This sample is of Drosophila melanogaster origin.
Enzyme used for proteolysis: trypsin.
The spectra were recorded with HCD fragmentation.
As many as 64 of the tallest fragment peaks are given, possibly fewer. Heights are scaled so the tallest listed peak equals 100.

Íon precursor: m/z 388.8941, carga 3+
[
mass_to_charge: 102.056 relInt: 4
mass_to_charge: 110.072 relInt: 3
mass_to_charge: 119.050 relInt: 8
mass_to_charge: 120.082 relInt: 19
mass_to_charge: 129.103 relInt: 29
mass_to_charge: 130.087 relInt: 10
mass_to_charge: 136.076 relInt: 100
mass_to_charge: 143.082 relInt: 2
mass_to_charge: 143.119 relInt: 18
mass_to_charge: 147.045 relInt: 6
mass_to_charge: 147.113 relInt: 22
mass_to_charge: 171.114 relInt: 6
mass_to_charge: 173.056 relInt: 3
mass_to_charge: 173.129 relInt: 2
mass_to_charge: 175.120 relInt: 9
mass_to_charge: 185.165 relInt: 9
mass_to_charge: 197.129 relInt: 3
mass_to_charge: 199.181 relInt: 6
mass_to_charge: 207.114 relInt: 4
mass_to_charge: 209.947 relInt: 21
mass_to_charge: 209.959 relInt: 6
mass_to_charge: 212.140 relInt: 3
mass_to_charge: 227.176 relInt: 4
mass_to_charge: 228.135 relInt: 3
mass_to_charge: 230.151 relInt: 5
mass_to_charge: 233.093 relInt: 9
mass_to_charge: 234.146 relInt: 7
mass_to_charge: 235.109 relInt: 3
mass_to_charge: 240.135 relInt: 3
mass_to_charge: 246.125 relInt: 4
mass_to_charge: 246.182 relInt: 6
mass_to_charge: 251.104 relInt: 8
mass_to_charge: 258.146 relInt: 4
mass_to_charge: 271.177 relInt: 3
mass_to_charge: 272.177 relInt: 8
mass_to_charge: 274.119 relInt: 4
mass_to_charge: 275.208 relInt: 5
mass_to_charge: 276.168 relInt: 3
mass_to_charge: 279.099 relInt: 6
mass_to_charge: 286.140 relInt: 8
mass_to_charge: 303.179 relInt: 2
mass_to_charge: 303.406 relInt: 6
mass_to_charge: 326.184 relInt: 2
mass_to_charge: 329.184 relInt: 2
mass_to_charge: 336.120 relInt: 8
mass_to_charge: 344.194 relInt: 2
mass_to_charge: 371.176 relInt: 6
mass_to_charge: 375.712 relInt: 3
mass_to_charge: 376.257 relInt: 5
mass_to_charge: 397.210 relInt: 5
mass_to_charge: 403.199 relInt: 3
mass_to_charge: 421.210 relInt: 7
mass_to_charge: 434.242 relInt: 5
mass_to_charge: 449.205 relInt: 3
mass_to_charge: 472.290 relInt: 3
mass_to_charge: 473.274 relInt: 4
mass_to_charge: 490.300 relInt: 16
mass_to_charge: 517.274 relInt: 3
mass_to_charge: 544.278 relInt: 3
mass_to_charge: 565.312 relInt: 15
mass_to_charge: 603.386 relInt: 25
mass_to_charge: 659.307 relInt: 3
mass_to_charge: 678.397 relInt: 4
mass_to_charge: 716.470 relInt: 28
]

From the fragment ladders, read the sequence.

From precursor m/z 388.8941 and charge 3+, the neutral mass comes to 1163.660 Da.

We read the y series from the C-terminus, starting from water plus a proton (19.018):
y1 147.113: +128.095 = K
y2 275.208: +128.095 = K
y3 376.257: +101.049 = T
y4 490.300: +114.043 = N
y5 603.386: +113.086 = L/I
y6 716.470: +113.084 = L/I
MH+ minus the last y ion: 448.20 = an unread stretch

Reading from the N-terminal end, the b series starts at a proton (1.007):
b2 279.099: +278.092 = maybe D + Y, or F + M, or M + M(+15.99); order not shown
b3 336.120: +57.021 = G
b4 449.205: +113.085 = L/I

Combined: [gap 278.092]GLLLNTKK. These steps give only the mass of each gap. L = Leu or Ile.

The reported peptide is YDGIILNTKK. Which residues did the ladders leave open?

- YD: calculated 278.090, observed 278.092
The whole peptide comes to 1163.655 Da, against 1163.660 measured.

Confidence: 99%
Assigned peaks:
136.08 → imm(Y)
129.10 → y1-H2O+
716.47 → y6+
603.39 → y5+
147.11 → y1+
143.12 → internal GI-CO
490.30 → y4+
130.09 → y1-NH3+
251.10 → a2+
286.14 → internal DGI
336.12 → b3+
421.21 → a4+
171.11 → internal GI
199.18 → internal II-CO
279.10 → b2+
376.26 → y3+
230.15 → internal TK
275.21 → y2+
227.18 → internal II
473.27 → y4-NH3+
449.21 → b4+
472.29 → y4-H2O+
544.28 → b5-H2O+
212.14 → internal TK-H2O
228.14 → internal LN
173.06 → internal DG
329.18 → internal LNT
326.18 → internal NTK-H2O
344.19 → internal NTK